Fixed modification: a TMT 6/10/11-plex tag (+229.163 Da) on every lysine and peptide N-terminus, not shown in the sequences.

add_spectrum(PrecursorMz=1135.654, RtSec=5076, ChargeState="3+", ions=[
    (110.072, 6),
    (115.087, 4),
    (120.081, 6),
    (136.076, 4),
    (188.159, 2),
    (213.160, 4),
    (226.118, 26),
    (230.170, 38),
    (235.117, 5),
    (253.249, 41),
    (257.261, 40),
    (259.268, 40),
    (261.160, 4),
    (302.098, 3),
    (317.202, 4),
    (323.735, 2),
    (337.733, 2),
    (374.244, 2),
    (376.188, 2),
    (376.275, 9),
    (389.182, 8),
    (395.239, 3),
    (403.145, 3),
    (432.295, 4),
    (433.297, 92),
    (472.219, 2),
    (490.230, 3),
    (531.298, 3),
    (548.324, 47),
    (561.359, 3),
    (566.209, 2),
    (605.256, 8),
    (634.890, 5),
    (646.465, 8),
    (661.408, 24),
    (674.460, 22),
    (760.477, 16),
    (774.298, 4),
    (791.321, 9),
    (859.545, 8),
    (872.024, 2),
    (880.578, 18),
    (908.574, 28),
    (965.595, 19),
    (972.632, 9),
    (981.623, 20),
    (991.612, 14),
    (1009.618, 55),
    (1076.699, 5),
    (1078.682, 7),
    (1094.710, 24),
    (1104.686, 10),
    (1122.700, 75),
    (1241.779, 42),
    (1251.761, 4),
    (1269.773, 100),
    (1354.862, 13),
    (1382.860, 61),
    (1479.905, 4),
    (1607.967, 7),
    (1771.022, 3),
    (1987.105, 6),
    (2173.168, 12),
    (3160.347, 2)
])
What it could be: {"SKPHTLFLPQYTDADFILVVLS[Formyl]GK": 0.45, "SKPHTIFLPQYTDADFILVVLS[Formyl]GK": 0.45}
The I/L forms fit the peaks equally well.
Assigned peaks under the best match: 376.275 y1, 433.297 y2, 548.324 y3, 661.408 y4, 760.477 y5, 859.545 y6, 972.632 y7, 317.202 b1, 674.460 b2, 337.733 b2++, 908.574 b4, 1009.618 b5, 1122.700 b6, 1269.773 b7, 1382.860 b8, 1479.905 b9, 1607.967 b10, 1771.022 b11, 1987.105 b13, 2173.168 b15, 531.298 y3-NH3, 991.612 b5-H2O, 1104.686 b6-H2O, 1251.761 b7-H2O, 646.465 a2, 880.578 a4, 981.623 a5, 1094.710 a6, 1241.779 a7, 1354.862 a8, 213.160 internal LV, 226.118 internal PQ, 235.117 internal PH, 261.160 internal LF, 302.098 internal DAD, 374.244 internal LFL, 376.188 internal DFI, 389.182 internal PQY, 403.145 internal TDAD, 490.230 internal PQYT, 605.256 internal PQYTD, 110.072 imm. H, 120.081 imm. F, 136.076 imm. Y, 230.170 whole tag

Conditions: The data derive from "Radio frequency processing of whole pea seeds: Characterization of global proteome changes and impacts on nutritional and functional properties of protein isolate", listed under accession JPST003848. The sample material stems from Lathyrus oleraceus subsp. oleraceus. Recorded for this sample: material: seed protein isolate. Cleaved with trypsin. Analysis was carried out on Q Exactive.